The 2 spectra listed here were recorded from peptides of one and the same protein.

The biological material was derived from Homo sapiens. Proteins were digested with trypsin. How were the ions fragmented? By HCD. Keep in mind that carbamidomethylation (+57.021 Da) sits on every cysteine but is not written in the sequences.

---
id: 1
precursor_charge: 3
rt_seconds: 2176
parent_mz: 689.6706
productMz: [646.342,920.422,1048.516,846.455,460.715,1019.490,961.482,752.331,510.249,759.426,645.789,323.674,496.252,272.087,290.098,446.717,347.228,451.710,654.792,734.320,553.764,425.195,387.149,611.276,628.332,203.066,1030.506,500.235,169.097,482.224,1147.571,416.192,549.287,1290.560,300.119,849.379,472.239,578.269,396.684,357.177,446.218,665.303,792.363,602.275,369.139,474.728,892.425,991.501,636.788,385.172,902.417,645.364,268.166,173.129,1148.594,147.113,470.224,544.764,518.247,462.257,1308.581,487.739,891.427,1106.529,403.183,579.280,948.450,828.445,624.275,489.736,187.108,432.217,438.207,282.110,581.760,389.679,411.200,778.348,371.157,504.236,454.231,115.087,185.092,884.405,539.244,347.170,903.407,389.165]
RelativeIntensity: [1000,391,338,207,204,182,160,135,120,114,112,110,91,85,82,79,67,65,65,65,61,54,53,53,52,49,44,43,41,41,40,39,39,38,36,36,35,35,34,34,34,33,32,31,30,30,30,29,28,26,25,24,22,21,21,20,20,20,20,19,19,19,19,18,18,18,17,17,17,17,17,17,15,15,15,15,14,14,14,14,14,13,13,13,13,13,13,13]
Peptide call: AGPSQHSSPAVSDSLPSN[Deamidated]SLK
Confidence in the match: 0.99
Annotation: y1+ (147.113), PA internal (169.097), PS internal (185.092), VS internal (187.108), SD internal (203.066), PAV internal (268.166), SDS-H2O internal (272.087), PSN[Deamidated]-H2O internal (282.110), SDS internal (290.098), PSN[Deamidated] internal (300.119), y6++ (323.674), y3+ (347.228), PSN[Deamidated]S internal (387.149), VSDS internal (389.165), SDSL internal (403.183), b9-H2O++ (416.192), b9++ (425.195), b10-H2O++ (451.710), b10++ (460.715), y4+ (462.257), PAVSD internal (470.224), y9-H2O++ (472.239), PSN[Deamidated]SL internal (500.235), b11++ (510.249), b12-H2O++ (544.764), y5+ (549.287), b12++ (553.764), b6+ (578.269), b13-H2O++ (602.275), b13++ (611.276), PSQHSS internal (624.275), y6-H2O+ (628.332), b14-H2O++ (645.789), y6+ (646.342), b14++ (654.792), b7+ (665.303), b8-H2O+ (734.320), b8+ (752.331), y7+ (759.426), y8-H2O+ (828.445), y8+ (846.455), b9+ (849.379), a10+ (892.425), b10-H2O+ (902.417), b10+ (920.422), y9+ (961.482), a11+ (991.501), b11+ (1019.490), y10-H2O+ (1030.506), y10+ (1048.516), b12+ (1106.529), b14-H2O+ (1290.560), b14+ (1308.581)

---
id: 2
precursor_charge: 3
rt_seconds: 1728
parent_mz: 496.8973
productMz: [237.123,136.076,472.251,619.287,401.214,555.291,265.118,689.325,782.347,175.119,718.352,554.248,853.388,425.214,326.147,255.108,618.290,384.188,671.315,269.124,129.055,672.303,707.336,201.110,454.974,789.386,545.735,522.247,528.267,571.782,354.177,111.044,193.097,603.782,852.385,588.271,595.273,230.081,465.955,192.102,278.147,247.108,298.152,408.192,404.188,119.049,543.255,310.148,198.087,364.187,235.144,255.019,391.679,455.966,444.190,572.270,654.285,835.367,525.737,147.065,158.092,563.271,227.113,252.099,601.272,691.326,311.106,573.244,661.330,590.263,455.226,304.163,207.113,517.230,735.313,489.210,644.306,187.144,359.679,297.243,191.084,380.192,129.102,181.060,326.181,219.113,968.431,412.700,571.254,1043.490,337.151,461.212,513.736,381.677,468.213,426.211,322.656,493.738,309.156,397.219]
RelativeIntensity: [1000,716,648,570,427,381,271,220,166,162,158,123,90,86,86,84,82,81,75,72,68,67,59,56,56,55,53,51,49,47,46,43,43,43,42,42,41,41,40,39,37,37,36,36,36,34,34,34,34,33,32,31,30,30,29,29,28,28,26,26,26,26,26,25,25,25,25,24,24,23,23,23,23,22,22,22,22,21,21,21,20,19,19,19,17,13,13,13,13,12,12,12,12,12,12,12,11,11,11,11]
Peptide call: TYVGTNAYM[Oxidation]APER
Confidence in the match: 0.99
Annotation: immonium Y (136.076), y1-NH3+ (158.092), y1+ (175.119), y3++ (201.110), a2+ (237.123), b2-H2O+ (247.108), b2+ (265.118), y5-CH4SO++ (278.147), y2+ (304.163), y5++ (310.148), YM[Oxidation] internal (311.106), y6-CH4SO++ (359.679), b3+ (364.187), y3-NH3+ (384.188), y6++ (391.679), y3+ (401.214), y4-NH3+ (455.226), y4+ (472.251), y9-H2O++ (525.737), y10-H2O++ (554.248), y5-CH4SO+ (555.291), y5-H2O+ (601.272), y11-H2O++ (603.782), b6-H2O+ (618.290), y5+ (619.287), b7-H2O+ (689.325), b7+ (707.336), y6-CH4SO+ (718.352), y6+ (782.347), y7-CH4SO+ (789.386), b8-H2O+ (852.385), y7+ (853.388)

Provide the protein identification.
Dual specificity mitogen-activated protein kinase kinase 5 (MAP2K5, Q13163).

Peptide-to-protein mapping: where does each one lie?
AGPSQHSSPAVSDSLPSNSLK (126-146), TYVGTNAYMAPER (315-327).

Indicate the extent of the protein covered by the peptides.
The coverage comes to 34 of 448 residues, or 8%.